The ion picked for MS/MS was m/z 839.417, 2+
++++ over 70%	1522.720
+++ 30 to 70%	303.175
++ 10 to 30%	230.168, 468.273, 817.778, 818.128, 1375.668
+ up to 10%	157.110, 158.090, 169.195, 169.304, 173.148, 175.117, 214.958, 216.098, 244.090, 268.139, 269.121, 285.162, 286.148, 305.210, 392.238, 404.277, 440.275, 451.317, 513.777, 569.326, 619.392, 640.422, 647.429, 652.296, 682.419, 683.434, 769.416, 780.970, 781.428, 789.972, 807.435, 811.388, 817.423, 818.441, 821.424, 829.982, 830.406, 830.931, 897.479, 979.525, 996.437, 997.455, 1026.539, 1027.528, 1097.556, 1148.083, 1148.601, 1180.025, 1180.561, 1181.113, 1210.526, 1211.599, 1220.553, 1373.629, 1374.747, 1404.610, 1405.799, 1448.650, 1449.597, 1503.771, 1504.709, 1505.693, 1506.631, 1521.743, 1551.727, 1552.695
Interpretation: [TMTpro]-YTISQEAYDQR
P(correct): 99%
Calculated mass: 1676.8331 Da; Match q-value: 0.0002; Protein match: Tubulin-folding cofactor B (TBCB, Q99426); Protein positions: 107-117; Species: Homo sapiens; Measured neutral mass: 1676.819 Da; Order taken from the database: S4-E6, A7-D9
Assignments: y1-H2O at 157.110 | y1-NH3 at 158.090 | y1 at 175.117 | y2-NH3 at 286.148 | y2 at 303.175 | a1 at 440.275 | b1 at 468.273 | b2 at 569.326 | y5 at 652.296 | b3 at 682.419 | p-H2O²⁺ at 830.406 | y8 at 996.437 | b6 at 1026.539 | b9 at 1375.668

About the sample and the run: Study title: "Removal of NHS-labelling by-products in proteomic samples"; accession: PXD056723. Species listed for the study: Homo sapiens and Bos taurus. Cleavage enzyme: trypsin. For these measurements the instrument was Orbitrap Ascend and fragmentation was done by HCD.